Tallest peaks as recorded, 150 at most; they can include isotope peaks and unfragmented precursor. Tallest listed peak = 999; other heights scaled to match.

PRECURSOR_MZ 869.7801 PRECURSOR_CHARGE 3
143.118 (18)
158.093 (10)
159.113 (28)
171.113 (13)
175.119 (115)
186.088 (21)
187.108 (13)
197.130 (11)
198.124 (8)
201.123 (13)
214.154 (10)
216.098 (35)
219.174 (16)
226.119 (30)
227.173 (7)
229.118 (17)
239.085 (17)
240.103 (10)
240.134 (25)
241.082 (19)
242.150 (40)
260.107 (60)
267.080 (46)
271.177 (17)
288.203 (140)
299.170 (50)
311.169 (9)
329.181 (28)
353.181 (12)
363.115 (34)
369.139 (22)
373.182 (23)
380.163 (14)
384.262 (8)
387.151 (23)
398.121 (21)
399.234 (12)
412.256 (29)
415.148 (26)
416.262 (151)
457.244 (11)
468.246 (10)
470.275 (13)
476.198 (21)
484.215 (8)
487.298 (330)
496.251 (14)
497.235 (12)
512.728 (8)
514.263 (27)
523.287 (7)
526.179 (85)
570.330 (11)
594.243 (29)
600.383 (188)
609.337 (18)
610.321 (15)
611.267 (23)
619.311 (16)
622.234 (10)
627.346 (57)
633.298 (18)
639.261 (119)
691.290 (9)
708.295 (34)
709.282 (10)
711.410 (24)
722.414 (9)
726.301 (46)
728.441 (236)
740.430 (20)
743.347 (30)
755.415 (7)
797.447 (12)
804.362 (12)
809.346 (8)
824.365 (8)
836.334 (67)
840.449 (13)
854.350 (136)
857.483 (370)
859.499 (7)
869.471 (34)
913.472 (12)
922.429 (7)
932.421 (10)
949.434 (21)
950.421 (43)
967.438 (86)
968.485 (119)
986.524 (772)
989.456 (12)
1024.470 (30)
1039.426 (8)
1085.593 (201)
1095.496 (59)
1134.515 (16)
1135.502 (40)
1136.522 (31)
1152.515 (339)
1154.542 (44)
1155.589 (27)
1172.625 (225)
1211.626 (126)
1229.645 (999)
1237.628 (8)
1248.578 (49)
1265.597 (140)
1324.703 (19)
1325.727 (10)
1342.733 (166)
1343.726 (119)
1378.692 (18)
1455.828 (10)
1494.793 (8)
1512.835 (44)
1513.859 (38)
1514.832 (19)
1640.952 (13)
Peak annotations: 175.119 -> y(1); 288.203 -> y(2); 416.262 -> y(3); 487.298 -> y(4); 600.383 -> y(5); 728.441 -> y(6); 857.483 -> y(7); 986.524 -> y(8); 1085.593 -> y(9); 1172.625 -> y(10); 1229.645 -> y(11); 1342.733 -> y(12); 1455.828 -> y(13); 1512.835 -> y(14); 267.080 -> b(2); 398.121 -> b(3); 526.179 -> b(4); 639.261 -> b(5); 726.301 -> b(6); 854.350 -> b(7); 967.438 -> b(8); 1095.496 -> b(9); 1152.515 -> b(10); 1265.597 -> b(11); 1378.692 -> b(12); 158.093 -> y(1)-17; 271.177 -> y(2)-17; 399.234 -> y(3)-17; 470.275 -> y(4)-17; 711.410 -> y(6)-17; 840.449 -> y(7)-17; 1211.626 -> y(11)-18; 622.234 -> b(5)-17; 949.434 -> b(8)-18; 1134.515 -> b(10)-18; 1248.578 -> b(11)-17; 239.085 -> a(2); 611.267 -> a(5); 143.118 -> internal GL-28; 159.113 -> internal SV-28; 171.113 -> internal GL; 186.088 -> internal QG; 187.108 -> internal SV; 201.123 -> internal LS; 214.154 -> internal QL-28; 216.098 -> internal SQ; 227.173 -> internal LI; 229.118 -> internal VE; 242.150 -> internal QL; 260.107 -> internal MQ; 299.170 -> internal IQG; 311.169 -> internal QLS-18; 329.181 -> internal QLS; 363.115 -> internal CMQ; 369.139 -> internal EEQ-18; 387.151 -> internal EEQ; 412.256 -> internal IQGL; 457.244 -> internal QLSQ; 476.198 -> internal CMQL; 1343.726 -> y(12) iso1
Possible peptides: {"YCMQLSQIQGLIGSVEEQLAQLR": "99%"}
Elemental formula: C112H187N31O36S2; Monoisotopic mass: 2606.3196 Da; Mass error: -0.4 ppm; Explained intensity: 83%; Backbone bonds with an ion: 21 of 22; From protein: Keratin, type I cytoskeletal 16 (KRT16, P08779); Residues: 368-390; Species: Homo sapiens; Measured neutral mass: 2606.318 Da; Order not shown by the fragments: Y1-C2

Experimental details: The sample was taken from Homo sapiens. Conditions of this sample: material: laser-microdissected glomeruli (FFPE kidney biopsy); clinical group: dense deposit disease. The protease used was trypsin.